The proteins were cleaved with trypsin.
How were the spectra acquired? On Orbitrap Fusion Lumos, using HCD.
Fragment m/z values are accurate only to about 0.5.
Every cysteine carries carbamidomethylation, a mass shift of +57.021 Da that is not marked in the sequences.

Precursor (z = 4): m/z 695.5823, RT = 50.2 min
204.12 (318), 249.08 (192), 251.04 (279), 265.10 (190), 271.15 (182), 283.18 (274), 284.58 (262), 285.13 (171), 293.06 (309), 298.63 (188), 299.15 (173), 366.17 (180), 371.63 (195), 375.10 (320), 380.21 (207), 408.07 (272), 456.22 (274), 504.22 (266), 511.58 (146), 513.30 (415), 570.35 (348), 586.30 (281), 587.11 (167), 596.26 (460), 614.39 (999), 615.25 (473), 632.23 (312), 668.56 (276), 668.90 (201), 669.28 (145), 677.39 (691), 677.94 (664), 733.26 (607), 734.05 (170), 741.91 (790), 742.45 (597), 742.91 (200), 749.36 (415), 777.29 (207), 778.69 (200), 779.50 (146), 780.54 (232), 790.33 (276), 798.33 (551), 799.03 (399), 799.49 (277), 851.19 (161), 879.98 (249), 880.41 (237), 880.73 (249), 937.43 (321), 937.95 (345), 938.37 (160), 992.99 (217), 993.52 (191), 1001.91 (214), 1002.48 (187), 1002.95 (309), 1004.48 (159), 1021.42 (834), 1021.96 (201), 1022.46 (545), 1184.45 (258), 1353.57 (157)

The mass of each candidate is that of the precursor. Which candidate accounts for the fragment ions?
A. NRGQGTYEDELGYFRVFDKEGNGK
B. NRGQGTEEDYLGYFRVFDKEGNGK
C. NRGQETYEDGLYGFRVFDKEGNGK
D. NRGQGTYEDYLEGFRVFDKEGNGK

Final answer: D, NRGQGTYEDYLEGFRVFDKEGNGK. For the b and y ions, the match counts are 21 for A, 14 for B, 14 for C and 26 for D.

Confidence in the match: 99%
Identified fragments: 204.12 [y_2], 271.15 [b_2], 375.10 [y_4], 456.22 [b_4], 504.22 [y_5], 511.58 [b_9^2+], 513.30 [b_5], 586.30 [a_6], 596.26 [b_6-18 or b_15^3+], 614.39 [b_6], 615.25 [b_6 isotope], 632.23 [y_6], 668.56 [y_17^3+ or y_12-18^2+], 677.39 [y_12^2+], 741.91 [y_13^2+], 777.29 [b_7], 798.33 [y_14^2+], 879.98 [y_15^2+], 937.95 [y_16^2+], 993.52 [y_9], 1001.91 [y_17^2+], 1004.48 [b_9-17], 1021.42 [b_9], 1184.45 [b_10], 1353.57 [y_12]